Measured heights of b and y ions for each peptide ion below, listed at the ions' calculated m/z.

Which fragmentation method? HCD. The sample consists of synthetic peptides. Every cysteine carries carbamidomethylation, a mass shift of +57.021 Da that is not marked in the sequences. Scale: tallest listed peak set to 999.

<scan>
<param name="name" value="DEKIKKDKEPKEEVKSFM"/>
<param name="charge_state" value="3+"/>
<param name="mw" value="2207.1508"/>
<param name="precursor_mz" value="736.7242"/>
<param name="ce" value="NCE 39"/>
<mz_array>150.058 245.077 297.127 373.172 384.159 486.256 493.287 499.255 512.254 547.781 557.809 606.335 614.351 670.383 676.350 742.446 797.911 799.425 848.959 857.473 869.407 913.007 956.523 982.548 1094.555 1114.610 1211.663</mz_array>
<intensity_array>609 150 719 480 140 999 80 90 360 410 160 190 180 110 110 280 90 200 300 280 150 120 90 90 200 260 120</intensity_array>
<annotation>"y1" "b2" "y2" "b3" "y3" "b4" "b8(2+)" "y8(2+)" "y4" "y9(2+)" "b9(2+)" "b10(2+)" "b5" "b11(2+)" "y11(2+)" "b6" "y13(2+)" "b13(2+)" "b14(2+)" "b7" "y7" "b15(2+)" "b16(2+)" "y16(2+)" "y9" "b9" "b10"</annotation>
</scan>

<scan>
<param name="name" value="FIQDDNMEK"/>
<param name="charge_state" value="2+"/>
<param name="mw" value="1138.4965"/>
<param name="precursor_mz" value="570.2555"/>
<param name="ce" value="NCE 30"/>
<mz_array>147.113 261.160 276.155 389.218 407.196 440.179 496.721 521.239 636.266 751.293 879.351 992.435</mz_array>
<intensity_array>110 190 80 10 40 50 50 120 150 400 999 100</intensity_array>
<annotation>"y1" "b2" "y2" "b3" "y3" "y7(2+)" "y8(2+)" "y4" "y5" "y6" "y7" "y8"</annotation>
</scan>

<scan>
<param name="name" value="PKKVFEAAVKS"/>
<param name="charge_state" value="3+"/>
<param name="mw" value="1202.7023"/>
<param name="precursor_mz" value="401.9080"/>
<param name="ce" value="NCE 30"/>
<mz_array>106.050 202.629 226.155 227.163 234.145 238.147 300.697 333.213 354.250 365.218 400.737 404.250 436.255 453.318 475.287 485.790 489.785 549.837 553.832 600.387 604.330 729.429 751.398 800.466 850.467 871.504 970.572 978.562</mz_array>
<intensity_array>769 40 310 80 999 60 220 340 130 310 440 430 819 180 549 240 80 20 280 90 190 120 80 100 80 490 80 30</intensity_array>
<annotation>"y1" "y4(2+)" "b2" "b4(2+)" "y2" "y5(2+)" "b5(2+)" "y3" "b3" "b6(2+)" "b7(2+)" "y4" "b8(2+)" "b4" "y5" "b9(2+)" "y9(2+)" "b10(2+)" "y10(2+)" "b5" "y6" "b6" "y7" "b7" "y8" "b8" "b9" "y9"</annotation>
</scan>

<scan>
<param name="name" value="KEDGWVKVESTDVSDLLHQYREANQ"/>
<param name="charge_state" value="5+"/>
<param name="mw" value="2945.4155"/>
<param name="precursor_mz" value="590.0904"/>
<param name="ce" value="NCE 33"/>
<mz_array>147.076 187.090 258.145 261.119 308.640 373.172 430.193 471.756 520.923 523.244 536.277 579.786 616.273 617.300 630.317 636.328 680.341 687.830 693.842 715.341 737.358 780.363 786.892 838.394 843.436 844.405 896.108 908.422 942.504 1045.481 1158.565</mz_array>
<intensity_array>290 20 40 50 30 70 20 70 20 210 120 160 140 70 90 100 20 999 210 290 749 110 120 30 40 100 30 120 20 100 20</intensity_array>
<annotation>"y1" "b3(2+)" "b2" "y2" "b5(2+)" "b3" "b4" "b8(2+)" "b14(3+)" "y8(2+)" "b9(2+)" "y9(2+)" "b5" "y5" "b11(2+)" "y10(2+)" "b18(3+)" "b12(2+)" "y11(2+)" "b6" "y12(2+)" "y6" "y13(2+)" "b15(2+)" "b7" "y14(2+)" "b23(3+)" "y7" "b8" "y8" "y9"</annotation>
</scan>

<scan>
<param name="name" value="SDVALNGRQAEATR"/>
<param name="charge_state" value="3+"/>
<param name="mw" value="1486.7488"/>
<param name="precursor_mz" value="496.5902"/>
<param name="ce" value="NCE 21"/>
<mz_array>203.066 274.145 302.135 347.204 373.172 444.736 471.244 476.246 486.256 501.757 547.283 558.299 593.818 643.352 675.342 700.866</mz_array>
<intensity_array>130 20 150 10 90 80 10 20 30 300 20 509 999 529 20 50</intensity_array>
<annotation>"b2" "y5(2+)" "b3" "y3" "b4" "y8(2+)" "b9(2+)" "y4" "b5" "y9(2+)" "y5" "y10(2+)" "y11(2+)" "y12(2+)" "y6" "y13(2+)"</annotation>
</scan>

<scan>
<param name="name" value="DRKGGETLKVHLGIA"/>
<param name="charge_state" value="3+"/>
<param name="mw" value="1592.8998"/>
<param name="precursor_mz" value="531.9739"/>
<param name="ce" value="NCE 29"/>
<mz_array>203.139 260.160 272.135 322.162 369.237 372.685 373.245 429.227 476.303 510.303 542.809 597.846 609.372 611.339 643.316 667.881 696.391 737.467 744.363 752.933 850.551 857.448</mz_array>
<intensity_array>235 59 20 78 39 98 78 118 78 78 59 78 98 568 157 392 999 137 98 137 39 59</intensity_array>
<annotation>"y2" "y3" "b2" "b6(2+)" "y7(2+)" "b7(2+)" "y4" "b8(2+)" "y9(2+)" "y5" "b10(2+)" "y12(2+)" "y6" "b11(2+)" "b6" "b12(2+)" "b13(2+)" "y7" "b7" "b14(2+)" "y8" "b8"</annotation>
</scan>

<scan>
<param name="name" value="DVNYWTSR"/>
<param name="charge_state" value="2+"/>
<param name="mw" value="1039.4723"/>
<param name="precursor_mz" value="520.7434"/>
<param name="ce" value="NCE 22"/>
<mz_array>175.119 215.103 262.151 329.146 356.674 363.199 413.696 463.230 492.209 549.278 678.288 712.341 779.336 826.384</mz_array>
<intensity_array>40 669 100 490 20 330 290 30 180 849 40 430 10 999</intensity_array>
<annotation>"y1" "b2" "y2" "b3" "y5(2+)" "y3" "y6(2+)" "y7(2+)" "b4" "y4" "b5" "y5" "b6" "y6"</annotation>
</scan>